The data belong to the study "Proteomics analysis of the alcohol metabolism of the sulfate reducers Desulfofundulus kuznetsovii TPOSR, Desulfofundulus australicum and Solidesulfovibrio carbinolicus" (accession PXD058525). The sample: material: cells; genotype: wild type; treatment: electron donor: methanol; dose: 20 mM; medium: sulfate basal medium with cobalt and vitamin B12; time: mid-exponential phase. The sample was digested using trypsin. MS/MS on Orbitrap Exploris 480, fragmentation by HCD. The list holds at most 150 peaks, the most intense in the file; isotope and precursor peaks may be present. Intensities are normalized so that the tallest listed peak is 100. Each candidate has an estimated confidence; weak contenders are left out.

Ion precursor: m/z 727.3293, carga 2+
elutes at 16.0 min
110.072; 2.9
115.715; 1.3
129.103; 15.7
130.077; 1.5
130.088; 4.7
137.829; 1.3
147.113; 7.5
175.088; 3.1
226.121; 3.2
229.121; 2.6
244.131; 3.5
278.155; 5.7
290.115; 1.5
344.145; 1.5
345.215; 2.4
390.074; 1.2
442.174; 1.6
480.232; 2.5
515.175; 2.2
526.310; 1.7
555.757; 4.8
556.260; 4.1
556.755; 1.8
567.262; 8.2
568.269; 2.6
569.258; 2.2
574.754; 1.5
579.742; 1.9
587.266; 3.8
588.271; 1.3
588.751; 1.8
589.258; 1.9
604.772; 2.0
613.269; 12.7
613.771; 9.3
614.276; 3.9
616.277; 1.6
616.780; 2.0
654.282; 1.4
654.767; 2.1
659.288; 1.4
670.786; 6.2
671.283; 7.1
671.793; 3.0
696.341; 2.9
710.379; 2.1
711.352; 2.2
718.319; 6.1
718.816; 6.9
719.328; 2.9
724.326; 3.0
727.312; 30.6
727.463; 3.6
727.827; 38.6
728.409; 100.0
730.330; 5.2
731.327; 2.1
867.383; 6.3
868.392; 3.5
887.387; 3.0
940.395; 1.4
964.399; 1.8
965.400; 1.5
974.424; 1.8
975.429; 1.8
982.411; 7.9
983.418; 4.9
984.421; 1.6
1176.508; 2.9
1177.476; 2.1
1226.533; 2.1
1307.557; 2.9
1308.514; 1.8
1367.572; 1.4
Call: LDDKDHYSW[Oxidation]MK (confidence 80%) or LDDKDHYSWM[Oxidation]K (confidence 20%)
Positional isomers that this scan does not fully resolve.
Observed mass: 1452.644 Da
Explained peaks (best match): 147.113: y1 +K | 278.155: y2 +M | 480.232: y3 +W[Oxidation] | 567.262: y4 +S | 730.330: y5 +Y | 867.383: y6 +H | 982.411: y7 +D | 555.757: y8²⁺ +K | 613.269: y9²⁺ +D | 670.786: y10²⁺ +D | 229.121: b2 +LD | 344.145: b3 +D | 587.266: b5 +KD | 724.326: b6 +H | 887.387: b7 +Y | 974.424: b8 +S | 1176.508: b9 +W[Oxidation] | 588.751: b9²⁺ | 1307.557: b10 +M | 654.282: b10²⁺ | 129.103: y1-H2O | 130.088: y1-NH3 | 964.399: y7-H2O | 569.258: b5-H2O | 579.742: b9-H2O²⁺ | 718.319: parent-H2O²⁺ | 718.816: parent-NH3²⁺ | 244.131: int. DK | 290.115: int. SW[Oxidation] | 110.072: Imm-H | 556.260: y8²⁺+i | 568.269: y4+i | 588.271: b5+i | 589.258: b9²⁺+i | 613.771: y9²⁺+i | 614.276: y9²⁺+2i | 671.283: y10²⁺+i | 731.327: y5+i | 868.392: y6+i | 965.400: y7-H2O+i | 975.429: b8+i | 983.418: y7+i | 984.421: y7+2i